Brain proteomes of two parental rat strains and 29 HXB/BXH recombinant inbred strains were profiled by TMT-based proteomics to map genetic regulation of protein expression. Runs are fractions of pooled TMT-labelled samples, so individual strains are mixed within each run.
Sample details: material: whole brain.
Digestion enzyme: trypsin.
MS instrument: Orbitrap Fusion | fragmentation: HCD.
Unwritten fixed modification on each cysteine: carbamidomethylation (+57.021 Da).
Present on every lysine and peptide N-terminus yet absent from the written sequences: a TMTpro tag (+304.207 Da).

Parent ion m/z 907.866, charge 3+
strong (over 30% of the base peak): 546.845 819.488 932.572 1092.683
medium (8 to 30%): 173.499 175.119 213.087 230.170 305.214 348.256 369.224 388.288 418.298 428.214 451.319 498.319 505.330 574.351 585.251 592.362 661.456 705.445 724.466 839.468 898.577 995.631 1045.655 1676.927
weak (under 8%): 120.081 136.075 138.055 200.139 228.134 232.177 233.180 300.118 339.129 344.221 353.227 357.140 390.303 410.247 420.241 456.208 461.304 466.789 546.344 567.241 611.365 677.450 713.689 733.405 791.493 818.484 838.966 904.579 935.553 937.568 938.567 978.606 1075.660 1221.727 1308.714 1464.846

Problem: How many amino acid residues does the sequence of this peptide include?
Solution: The peptide is 20 residues long.

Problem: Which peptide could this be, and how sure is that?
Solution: LSSLNIIPDSGVEPPPKPPR, probability 99%

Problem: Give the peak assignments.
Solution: 819.488 b5 | 1092.683 y7 | 546.845 y7^2 | 932.572 b6 | 1045.655 b7 | 418.298 b1 | 592.362 b3 | 705.445 b4 | 995.631 y6 | 1676.927 y13 | 305.214 tag ion | 369.224 y3 | 498.319 y6^2 | 898.577 y5 | 175.119 y1 | 574.351 b3-18 | 505.330 b2 | 213.087 internal PD | 839.468 y13^2 iso1 | 724.466 internal PPPK | 585.251 internal PDSGVE | 456.208 internal PDSGV | 1464.846 y11 | 390.303 a1 | 228.134 internal LN | 1221.727 y8 | 904.579 a6 | 838.966 y13^2 | 1075.660 y7-17 | 300.118 internal PDS | 611.365 y8^2 | 677.450 a4 | 200.139 internal LN-28 | 357.140 internal PDSG | 791.493 a5 | 978.606 y6-17